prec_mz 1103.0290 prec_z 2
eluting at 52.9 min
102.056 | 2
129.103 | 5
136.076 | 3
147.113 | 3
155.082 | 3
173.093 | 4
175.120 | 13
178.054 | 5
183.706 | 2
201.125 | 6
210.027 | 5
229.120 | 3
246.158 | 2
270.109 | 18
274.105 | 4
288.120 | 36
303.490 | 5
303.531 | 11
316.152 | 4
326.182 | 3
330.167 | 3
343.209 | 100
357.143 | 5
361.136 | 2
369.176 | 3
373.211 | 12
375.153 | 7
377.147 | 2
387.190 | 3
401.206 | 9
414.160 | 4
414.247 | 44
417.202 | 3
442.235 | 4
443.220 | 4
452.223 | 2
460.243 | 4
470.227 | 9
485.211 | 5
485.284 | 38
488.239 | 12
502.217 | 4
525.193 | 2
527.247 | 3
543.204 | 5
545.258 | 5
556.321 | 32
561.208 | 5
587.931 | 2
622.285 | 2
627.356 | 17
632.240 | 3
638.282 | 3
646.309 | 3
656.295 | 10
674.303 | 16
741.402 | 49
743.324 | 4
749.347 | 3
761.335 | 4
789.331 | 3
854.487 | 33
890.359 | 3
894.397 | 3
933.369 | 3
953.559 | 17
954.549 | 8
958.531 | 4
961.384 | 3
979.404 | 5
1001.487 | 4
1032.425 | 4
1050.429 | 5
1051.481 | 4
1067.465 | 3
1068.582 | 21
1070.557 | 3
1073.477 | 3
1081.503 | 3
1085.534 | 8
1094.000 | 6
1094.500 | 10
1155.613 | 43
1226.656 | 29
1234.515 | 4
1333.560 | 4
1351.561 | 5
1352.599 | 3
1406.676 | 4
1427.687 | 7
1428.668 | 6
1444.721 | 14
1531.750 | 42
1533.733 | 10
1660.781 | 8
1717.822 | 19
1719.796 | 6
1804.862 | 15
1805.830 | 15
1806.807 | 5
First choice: ATDLSGEAW(diox)ATDVVNSAAAPAR
Certainty: likely, 80%
Other possibilities: none
Precursor neutral mass: 2204.043 Da
Marked peaks: E immonium at 102.056, b2-H2O at 155.082, b2 at 173.093, y1 at 175.120, int. LS at 201.125, int. DL at 229.120, y2 at 246.158, b3-H2O at 270.109, int. SGE at 274.105, b3 at 288.120, int. DLS at 316.152, y3-NH3 at 326.182, int. TDL at 330.167, y3 at 343.209, a4 at 373.211, int. LSGE at 387.190, b4 at 401.206, y4 at 414.247, int. TDLS at 417.202, a5 at 460.243, b5-H2O at 470.227, y5 at 485.284, b5 at 488.239, b6-H2O at 527.247, b6 at 545.258, y6 at 556.321, a7 at 646.309, b7-H2O at 656.295, b7 at 674.303, y11 at 1070.557, y15 at 1531.750, y16 at 1660.781, y17 at 1717.822, y18 at 1804.862

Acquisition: The sample was prepared from Cohnella sp. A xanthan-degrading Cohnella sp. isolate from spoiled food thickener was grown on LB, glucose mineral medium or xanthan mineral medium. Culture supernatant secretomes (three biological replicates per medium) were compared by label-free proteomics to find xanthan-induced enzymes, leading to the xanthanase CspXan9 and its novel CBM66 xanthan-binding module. Sample details: strain: 56 VKM B-36720; genome: JAZDQE000000000; material: culture supernatant (secretome); extract: in-gel tryptic digest. Proteins were digested with trypsin. Fragmentation by HCD; spectra measured on Q Exactive HF.